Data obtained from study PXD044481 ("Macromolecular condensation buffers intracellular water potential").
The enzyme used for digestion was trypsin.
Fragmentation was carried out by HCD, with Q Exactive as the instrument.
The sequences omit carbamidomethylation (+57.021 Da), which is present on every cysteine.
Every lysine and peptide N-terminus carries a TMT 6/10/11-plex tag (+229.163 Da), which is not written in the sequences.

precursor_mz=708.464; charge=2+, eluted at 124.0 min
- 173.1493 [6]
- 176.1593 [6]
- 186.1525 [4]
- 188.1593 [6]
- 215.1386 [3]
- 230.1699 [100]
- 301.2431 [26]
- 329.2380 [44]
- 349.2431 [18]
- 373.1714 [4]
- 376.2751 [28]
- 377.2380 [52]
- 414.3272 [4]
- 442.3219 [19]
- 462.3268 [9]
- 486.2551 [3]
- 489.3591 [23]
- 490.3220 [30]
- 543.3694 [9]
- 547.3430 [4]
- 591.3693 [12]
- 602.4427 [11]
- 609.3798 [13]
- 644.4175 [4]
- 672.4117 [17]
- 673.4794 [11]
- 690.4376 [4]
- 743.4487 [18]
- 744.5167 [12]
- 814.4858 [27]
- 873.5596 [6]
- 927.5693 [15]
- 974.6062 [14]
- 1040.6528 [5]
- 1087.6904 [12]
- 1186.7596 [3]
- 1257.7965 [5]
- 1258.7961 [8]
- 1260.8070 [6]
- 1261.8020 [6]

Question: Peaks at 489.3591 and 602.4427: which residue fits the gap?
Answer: A gap of 113.0836 fits leucine or isoleucine (L/I), residue mass 113.0841.

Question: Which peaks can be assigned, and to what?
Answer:
376.2751  y1 +K
489.3591  y2 +L
602.4427  y3 +I
673.4794  y4 +A
744.5167  y5 +A
873.5596  y6 +E
974.6062  y7 +T
1087.6904  y8 +I
329.2380  b1 +V
442.3219  b2 +I
543.3694  b3 +T
672.4117  b4 +E
743.4487  b5 +A
814.4858  b6 +A
927.5693  b7 +I
1040.6528  b8 +L
301.2431  a1
414.3272  a2
644.4175  a4
215.1386  int(IT)
373.1714  int(TEAA)
230.1699  intact tag

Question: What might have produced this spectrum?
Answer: VITEAAILK
ID confidence: 99%

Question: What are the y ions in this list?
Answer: y1, y2, y3, y4, y5, y6, y7 and y8.

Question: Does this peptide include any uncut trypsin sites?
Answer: Missed cleavages: none.